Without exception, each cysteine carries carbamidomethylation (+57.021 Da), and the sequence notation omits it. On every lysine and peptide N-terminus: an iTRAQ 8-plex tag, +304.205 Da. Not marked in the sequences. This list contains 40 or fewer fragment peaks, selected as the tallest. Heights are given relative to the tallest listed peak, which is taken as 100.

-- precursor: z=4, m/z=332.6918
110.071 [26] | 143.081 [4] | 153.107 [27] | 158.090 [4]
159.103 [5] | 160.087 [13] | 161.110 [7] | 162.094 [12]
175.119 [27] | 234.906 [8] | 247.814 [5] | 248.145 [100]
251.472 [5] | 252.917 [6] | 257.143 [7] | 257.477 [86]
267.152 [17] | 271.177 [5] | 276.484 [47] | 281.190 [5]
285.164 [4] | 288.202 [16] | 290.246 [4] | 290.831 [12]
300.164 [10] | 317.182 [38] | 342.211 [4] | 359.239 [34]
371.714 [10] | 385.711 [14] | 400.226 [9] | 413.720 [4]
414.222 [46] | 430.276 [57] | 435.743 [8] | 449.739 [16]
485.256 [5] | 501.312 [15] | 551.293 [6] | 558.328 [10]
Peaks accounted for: 175.119 (y1), 288.202 (y2), 359.239 (y3), 430.276 (y4), 501.312 (y5), 558.328 (y6), 317.182 (b3^2), 385.711 (b4^2), 257.477 (b4^3), 414.222 (b5^2), 276.484 (b5^3), 449.739 (b6^2), 300.164 (b6^3), 485.256 (b7^2), 158.090 (y1-NH3), 271.177 (y2-NH3), 342.211 (y3-NH3), 143.081 (int(AA)), 110.071 (immonium H)
Leading candidate: GRDHGAAALR
Probability: 0.99
Could also be: none
PTMs: only the fixed ones
Elemental formula: C48[13C]7H94N21[15N]O16
Calculated monoisotopic mass: 1326.7423 Da
Mass error: -3.2 ppm
Matched intensity: 63%
Bond coverage: 7 of 9

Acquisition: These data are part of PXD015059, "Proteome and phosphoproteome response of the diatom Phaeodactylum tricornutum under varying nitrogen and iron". The material is from Phaeodactylum tricornutum. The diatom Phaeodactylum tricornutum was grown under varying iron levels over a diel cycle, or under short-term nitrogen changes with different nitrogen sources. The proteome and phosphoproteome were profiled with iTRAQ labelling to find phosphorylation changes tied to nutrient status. Measured on LTQ Orbitrap Velos.